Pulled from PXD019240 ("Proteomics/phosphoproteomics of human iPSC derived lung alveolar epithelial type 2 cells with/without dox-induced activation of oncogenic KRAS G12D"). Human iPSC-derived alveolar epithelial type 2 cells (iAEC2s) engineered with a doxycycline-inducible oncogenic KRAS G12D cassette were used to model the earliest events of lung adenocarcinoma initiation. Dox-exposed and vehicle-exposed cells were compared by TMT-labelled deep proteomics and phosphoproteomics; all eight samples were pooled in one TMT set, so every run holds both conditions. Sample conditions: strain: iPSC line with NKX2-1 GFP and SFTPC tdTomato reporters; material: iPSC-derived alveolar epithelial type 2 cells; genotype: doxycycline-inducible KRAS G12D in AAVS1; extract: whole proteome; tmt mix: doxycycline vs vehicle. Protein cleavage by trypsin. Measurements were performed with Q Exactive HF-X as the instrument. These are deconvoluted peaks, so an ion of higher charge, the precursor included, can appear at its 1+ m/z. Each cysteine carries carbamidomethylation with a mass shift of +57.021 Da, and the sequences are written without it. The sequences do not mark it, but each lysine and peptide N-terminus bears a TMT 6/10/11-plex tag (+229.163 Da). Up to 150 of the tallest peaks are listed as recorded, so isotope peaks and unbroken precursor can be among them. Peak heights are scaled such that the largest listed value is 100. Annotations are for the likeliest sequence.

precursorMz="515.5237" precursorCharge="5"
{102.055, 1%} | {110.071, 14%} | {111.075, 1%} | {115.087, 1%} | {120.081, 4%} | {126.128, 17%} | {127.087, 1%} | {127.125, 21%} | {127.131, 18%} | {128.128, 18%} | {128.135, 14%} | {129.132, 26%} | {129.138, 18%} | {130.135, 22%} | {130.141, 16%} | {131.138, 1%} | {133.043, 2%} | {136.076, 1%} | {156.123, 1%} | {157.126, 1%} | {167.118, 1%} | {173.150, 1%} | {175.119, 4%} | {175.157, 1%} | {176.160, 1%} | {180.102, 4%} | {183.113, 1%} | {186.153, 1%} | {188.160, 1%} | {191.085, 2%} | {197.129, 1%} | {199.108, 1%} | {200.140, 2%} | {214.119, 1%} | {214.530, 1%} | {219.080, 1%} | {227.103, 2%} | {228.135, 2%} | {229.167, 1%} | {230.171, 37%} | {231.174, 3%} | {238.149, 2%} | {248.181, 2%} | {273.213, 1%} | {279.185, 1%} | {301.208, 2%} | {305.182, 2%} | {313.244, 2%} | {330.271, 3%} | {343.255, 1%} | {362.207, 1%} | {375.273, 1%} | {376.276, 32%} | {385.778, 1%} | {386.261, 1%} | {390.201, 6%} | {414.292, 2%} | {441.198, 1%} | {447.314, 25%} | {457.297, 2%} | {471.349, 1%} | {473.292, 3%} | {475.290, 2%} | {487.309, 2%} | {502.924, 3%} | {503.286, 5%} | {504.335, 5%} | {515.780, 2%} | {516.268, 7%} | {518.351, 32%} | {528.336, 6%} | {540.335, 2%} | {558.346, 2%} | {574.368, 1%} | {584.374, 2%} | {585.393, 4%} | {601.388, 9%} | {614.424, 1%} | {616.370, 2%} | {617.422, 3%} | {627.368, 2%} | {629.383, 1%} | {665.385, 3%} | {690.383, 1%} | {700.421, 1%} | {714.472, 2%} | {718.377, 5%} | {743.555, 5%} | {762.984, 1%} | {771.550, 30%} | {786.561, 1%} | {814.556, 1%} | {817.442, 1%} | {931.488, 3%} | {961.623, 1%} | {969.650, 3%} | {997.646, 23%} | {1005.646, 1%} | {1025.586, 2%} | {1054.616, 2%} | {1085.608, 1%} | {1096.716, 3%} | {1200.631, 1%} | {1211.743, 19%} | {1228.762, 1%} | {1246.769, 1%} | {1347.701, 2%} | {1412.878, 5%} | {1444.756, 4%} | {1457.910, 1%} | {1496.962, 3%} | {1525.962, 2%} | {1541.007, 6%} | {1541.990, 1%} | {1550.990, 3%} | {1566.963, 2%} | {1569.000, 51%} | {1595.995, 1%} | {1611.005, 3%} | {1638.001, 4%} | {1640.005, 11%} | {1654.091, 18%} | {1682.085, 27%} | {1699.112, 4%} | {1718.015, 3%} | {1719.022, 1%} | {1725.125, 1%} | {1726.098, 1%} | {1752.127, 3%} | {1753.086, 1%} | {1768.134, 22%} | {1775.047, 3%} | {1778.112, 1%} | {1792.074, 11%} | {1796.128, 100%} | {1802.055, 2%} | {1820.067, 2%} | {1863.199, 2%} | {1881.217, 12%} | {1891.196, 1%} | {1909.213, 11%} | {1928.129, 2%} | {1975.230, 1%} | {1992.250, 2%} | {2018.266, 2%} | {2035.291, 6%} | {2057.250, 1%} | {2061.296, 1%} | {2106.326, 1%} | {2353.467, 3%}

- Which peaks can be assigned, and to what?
  102.06 [Imm-E], 126.13 [reporter], 127.13 [reporter], 127.13 [reporter], 128.13 [reporter], 128.14 [reporter], 129.13 [reporter], 129.14 [reporter], 130.14 [reporter], 130.14 [reporter], 131.14 [reporter], 191.09 [int. M(ox)A-28], 199.11 [int. PE-28], 200.14 [int. LN-28], 219.08 [int. M(ox)A], 227.10 [int. PE], 228.14 [int. LN], 230.17 [whole tag], 231.17 [whole tag isotope], 273.21 [a1], 301.21 [b1], 376.28 [y1], 414.29 [b2], 441.20 [int. PEVD], 447.31 [y2], 471.35 [int. LK], 473.29 [int. DK], 518.35 [y3], 585.39 [int. KLN], 601.39 [y4-64], 665.39 [y4], 700.42 [int. DKLN], 714.47 [y5-64], 743.56 [a3], 771.55 [b3], 969.65 [a5], 997.65 [b5], 1096.72 [b6], 1211.74 [b7], 1541.01 [a8], 1550.99 [b8-18], 1569.00 [b8], 1654.09 [a9], 1682.09 [b9], 1768.13 [a10], 1778.11 [b10-18], 1796.13 [b10], 1881.22 [a11], 1891.20 [b11-18], 1909.21 [b11], 1992.25 [b12-64]

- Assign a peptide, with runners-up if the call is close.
  ALKPEVDKLNIM(ox)AAK
Assignment confidence: near certain

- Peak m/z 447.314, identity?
  m/z 447.314 is y2: the last 2 residues (AK), charge 1+.

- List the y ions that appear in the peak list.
  y1, y2, y3 and y4.

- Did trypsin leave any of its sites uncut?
  Missed cleavage count: 1; located after K8.

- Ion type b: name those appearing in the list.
  b1, b2, b3, b5, b6, b7, b8, b9, b10 and b11.